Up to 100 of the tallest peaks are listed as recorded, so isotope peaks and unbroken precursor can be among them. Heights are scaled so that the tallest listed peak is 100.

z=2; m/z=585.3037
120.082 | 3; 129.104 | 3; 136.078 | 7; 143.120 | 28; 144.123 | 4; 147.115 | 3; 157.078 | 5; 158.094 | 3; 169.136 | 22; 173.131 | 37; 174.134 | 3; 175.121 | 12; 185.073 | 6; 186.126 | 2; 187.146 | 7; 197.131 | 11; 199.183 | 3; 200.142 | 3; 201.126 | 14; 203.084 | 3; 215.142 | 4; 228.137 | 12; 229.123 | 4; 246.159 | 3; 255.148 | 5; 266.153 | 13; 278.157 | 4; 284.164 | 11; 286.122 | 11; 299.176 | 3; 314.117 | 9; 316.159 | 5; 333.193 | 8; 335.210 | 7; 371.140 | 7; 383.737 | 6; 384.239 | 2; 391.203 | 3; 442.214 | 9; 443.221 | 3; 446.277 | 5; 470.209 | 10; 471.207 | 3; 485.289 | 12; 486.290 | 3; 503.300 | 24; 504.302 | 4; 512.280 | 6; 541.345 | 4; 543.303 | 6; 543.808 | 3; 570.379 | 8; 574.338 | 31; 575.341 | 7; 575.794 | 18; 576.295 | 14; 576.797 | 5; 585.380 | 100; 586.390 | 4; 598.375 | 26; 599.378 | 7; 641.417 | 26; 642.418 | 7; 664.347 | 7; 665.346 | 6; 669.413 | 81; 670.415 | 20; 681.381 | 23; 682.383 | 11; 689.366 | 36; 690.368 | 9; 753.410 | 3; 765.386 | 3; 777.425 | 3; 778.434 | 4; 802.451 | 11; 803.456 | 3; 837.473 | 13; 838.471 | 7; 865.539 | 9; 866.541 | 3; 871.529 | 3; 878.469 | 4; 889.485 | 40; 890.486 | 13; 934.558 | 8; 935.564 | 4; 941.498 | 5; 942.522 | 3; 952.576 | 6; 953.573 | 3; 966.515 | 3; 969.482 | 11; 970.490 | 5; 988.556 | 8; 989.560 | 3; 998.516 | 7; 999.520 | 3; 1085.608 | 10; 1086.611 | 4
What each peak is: 147.115 y1 +K; 753.410 y6; 969.482 y8 +TD; 201.126 b2 +SI; 129.104 y1-H2O; 503.300 y4-H2O; 284.164 b3-H2O; 173.131 a2; 120.082 Imm-F; 174.134 a2 M+1; 504.302 y4-H2O M+1; 970.490 y8 M+1
Putative peptide: SITDTMNFIK, probability 55%
Neutral mass: 1168.593 Da

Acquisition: Sample details: material: bacterial cells; medium: meat simulation medium; time: exponential growth phase. Protein cleavage by trypsin. MS instrument: Q Exactive HF-X | fragmentation: HCD.